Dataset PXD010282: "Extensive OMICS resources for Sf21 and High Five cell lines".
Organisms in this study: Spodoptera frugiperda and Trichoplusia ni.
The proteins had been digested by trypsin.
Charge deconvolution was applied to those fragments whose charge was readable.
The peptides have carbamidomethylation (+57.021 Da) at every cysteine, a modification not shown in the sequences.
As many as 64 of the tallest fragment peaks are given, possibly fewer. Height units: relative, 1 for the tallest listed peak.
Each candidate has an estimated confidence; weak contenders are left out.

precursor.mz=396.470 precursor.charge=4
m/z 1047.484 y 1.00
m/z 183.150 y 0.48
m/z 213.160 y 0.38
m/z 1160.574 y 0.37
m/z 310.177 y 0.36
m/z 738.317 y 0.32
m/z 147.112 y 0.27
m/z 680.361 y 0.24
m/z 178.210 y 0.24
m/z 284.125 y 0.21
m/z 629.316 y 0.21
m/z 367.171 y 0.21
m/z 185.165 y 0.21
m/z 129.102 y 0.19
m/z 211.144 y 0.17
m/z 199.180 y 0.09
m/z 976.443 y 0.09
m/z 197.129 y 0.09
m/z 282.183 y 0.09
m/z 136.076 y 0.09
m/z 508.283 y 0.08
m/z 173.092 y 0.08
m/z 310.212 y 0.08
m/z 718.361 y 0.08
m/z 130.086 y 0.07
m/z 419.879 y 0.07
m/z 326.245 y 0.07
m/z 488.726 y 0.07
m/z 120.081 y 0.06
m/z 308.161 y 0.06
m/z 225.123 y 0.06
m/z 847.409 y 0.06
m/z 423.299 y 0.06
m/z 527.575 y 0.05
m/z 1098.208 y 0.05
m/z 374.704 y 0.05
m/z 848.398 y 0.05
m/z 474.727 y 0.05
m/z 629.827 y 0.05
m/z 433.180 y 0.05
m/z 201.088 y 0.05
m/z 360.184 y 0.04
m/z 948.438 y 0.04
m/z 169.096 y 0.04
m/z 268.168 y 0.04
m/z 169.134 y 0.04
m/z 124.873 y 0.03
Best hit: VLIPIAEEHRDYK
Match confidence: very high, 99%
Lower-ranked matches: none
Modifications: none | Calculated monoisotopic mass: 1581.8515 Da | Share of listed intensity explained: 66% | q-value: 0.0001 | Residues whose order the peaks leave open: V1-L2, H9-D11
Explained peaks:
147.112	y1
310.177	y2
718.361	y5
847.409	y6
976.443	y7
488.726	y7++
1047.484	y8
1160.574	y9
629.316	y10++
419.879	y10+++
213.160	b2
326.245	b3
423.299	b4
129.102	y1-H2O
130.086	y1-NH3
185.165	a2
173.092	internal-AE-CO
183.150	internal-IP-CO
201.088	internal-AE
211.144	internal-IP
282.183	internal-PIA
136.076	Imm-Y